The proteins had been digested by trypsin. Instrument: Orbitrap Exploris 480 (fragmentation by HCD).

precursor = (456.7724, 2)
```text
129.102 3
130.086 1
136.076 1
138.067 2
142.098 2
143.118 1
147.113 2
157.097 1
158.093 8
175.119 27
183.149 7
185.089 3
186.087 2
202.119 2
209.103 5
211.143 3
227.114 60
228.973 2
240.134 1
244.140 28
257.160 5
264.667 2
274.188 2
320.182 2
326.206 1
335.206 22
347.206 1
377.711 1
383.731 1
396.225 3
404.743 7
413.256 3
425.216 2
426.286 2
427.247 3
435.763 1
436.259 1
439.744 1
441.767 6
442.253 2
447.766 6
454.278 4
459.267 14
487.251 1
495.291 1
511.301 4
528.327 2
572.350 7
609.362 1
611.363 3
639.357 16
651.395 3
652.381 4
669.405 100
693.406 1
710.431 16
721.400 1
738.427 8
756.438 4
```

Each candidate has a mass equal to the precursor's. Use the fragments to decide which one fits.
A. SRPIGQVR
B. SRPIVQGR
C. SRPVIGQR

Chosen: A (SRPIGQVR).

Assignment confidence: 99%
Assigned peaks:
158.093,y1-NH3
175.119,y1
183.149,internal PI-CO
186.087,internal GQ
211.143,internal PI
227.114,b2-NH3
244.140,b2
257.160,y2-NH3
274.188,y2
320.182,b6++
335.206,y6++
396.225,internal PIGQ
404.743,y7-NH3++
413.256,y7++
447.766,precursor-H2O++
454.278,b4
459.267,y4
495.291,internal PIGQV
511.301,b5
572.350,y5
611.363,a6
639.357,b6
652.381,y6-NH3
669.405,y6
710.431,a7
721.400,b7-NH3
738.427,b7